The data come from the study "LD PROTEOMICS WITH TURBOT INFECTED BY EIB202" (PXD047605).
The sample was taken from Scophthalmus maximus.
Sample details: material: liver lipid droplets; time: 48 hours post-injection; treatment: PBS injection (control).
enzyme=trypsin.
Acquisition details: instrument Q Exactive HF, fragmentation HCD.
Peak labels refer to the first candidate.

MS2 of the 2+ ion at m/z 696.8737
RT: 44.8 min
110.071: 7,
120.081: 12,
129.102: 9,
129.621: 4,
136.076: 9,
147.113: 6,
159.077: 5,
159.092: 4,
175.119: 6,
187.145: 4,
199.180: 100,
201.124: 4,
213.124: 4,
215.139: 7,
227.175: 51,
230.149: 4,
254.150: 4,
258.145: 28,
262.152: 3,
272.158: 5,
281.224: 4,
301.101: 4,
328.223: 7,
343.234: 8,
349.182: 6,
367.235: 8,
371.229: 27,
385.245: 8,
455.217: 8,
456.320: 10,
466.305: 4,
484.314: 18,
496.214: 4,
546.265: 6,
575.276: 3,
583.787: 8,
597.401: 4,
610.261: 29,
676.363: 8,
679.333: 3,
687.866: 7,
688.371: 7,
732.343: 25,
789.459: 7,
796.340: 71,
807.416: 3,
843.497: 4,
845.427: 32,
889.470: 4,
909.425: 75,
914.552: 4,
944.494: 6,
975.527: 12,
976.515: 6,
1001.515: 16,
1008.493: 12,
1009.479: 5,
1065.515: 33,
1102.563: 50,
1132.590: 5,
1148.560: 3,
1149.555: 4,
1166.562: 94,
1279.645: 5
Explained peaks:
y1: 175.119
y2: 262.152
y3: 349.182
y4: 496.214
y5: 610.261
y6: 796.340
y7: 909.425
y7 2+: 455.217
y8: 1008.493
y9: 1065.515
y10: 1166.562
y10 2+: 583.787
y11: 1279.645
b2: 227.175
b3: 328.223
b4: 385.245
b5: 484.314
b6: 597.401
y5-CH4SO: 546.265
y6-CH4SO: 732.343
y7-CH4SO: 845.427
y8-CH4SO: 944.494
y9-CH4SO: 1001.515
y10-CH4SO: 1102.563
y10-H2O: 1148.560
y10-NH3 2+: 575.276
b4-H2O: 367.235
b5-H2O: 466.305
a2: 199.180
a5: 456.320
precursor-H2O 2+: 687.866
int. TG: 159.077
int. IT-CO: 187.145
int. IT: 215.139
int. ITG-H2O: 254.150
int. TGV: 258.145
int. ITG: 272.158
int. ITGV: 371.229
immonium W: 159.092
precursor-H2O 2+ isotope: 688.371
y10-H2O isotope: 1149.555
Rank 1: IITGVLWNM[Oxidation]SSR (highly likely)
Mods: oxidation on M9; Precursor error: +7.0 ppm; Matched intensity: 86%; Backbone bonds with an ion: 11 of 11; Measured neutral mass: 1391.733 Da; Order not shown by the fragments: none